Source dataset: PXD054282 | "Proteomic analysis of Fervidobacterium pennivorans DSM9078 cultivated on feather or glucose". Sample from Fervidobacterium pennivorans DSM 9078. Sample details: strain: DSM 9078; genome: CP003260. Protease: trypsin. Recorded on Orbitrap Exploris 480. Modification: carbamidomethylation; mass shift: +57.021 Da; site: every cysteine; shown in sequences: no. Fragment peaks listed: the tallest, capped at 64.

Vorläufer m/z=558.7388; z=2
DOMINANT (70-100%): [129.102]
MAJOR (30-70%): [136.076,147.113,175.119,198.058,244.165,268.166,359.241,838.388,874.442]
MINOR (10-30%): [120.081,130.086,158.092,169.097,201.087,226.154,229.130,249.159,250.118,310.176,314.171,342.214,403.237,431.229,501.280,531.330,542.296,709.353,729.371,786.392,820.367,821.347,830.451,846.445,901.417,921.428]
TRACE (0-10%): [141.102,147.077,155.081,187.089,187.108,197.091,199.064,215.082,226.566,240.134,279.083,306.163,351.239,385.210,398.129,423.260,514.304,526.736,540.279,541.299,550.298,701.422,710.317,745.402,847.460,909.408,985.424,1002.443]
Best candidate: MM[Oxidation]ENGDIYK
Probability correct: 0.60
Next best: M[Oxidation]MENGDIYK (0.40)
The doubt is over which residue is modified.
Source protein: Methionine--tRNA ligase (metG, H9UC66) | Location: 110-118 | Observed mass: 1115.463 Da
Identified fragments (top candidate): 147.113 is y1 +K | 310.176 is y2 +Y | 423.260 is y3 +I | 709.353 is y6 +NGD | 838.388 is y7 +E | 985.424 is y8 +M[Oxidation] | 279.083 is b2 +MM[Oxidation] | 129.102 is y1-H2O | 130.086 is y1-NH3 | 921.428 is y8-CH4SO | 526.736 is prec-CH4SO 2+ | 136.076 is immonium Y